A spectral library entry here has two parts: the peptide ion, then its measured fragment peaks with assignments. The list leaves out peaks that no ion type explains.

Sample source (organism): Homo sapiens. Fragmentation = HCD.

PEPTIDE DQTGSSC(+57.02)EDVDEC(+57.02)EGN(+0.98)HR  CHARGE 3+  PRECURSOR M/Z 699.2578
102.055 91 imm E
133.043 115 imm C(cam)
175.119 181 y1
216.098 114 a2
226.082 127 b2-H2O
227.066 278 b2-NH3
244.093 862 b2
245.077 66 internal ED
312.178 999 y2
345.140 152 b3
405.107 84 internal C(+57.02)ED
427.204 108 y3
442.669 91 y7-H2O++
484.226 259 y4
492.140 84 internal SC(+57.02)ED
509.188 87 y8++
558.722 64 y9++
613.269 179 y5
760.772 125 y12++
773.300 270 y6
795.283 64 y13-H2O++
804.288 219 y13++
847.805 136 y14++
867.310 96 y15-H2O++
876.316 458 y15++
902.343 204 y7
917.836 140 y16-H2O++
926.840 577 y16++
962.316 90 b9-H2O
1017.369 575 y8
1116.437 147 y9
1231.466 150 y10
1360.506 66 y11
Confidence: firm

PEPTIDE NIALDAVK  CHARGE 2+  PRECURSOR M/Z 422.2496
129.102 65 y1-H2O
130.086 62 y1-NH3
143.118 24 internal AV-CO
147.113 120 y1
157.134 34 internal IA-CO
171.113 22 internal AV
185.129 47 internal IA
200.139 999 a2
228.134 142 b2
246.181 78 y2
286.140 31 internal DAV
299.172 31 b3
300.155 175 internal ALD
317.218 133 y3
371.191 235 internal ALDA
399.225 22 internal LDAV
414.232 24 y4-H2O
432.245 138 y4
545.329 192 y5
616.366 904 y6
729.452 29 y7
Confidence: firm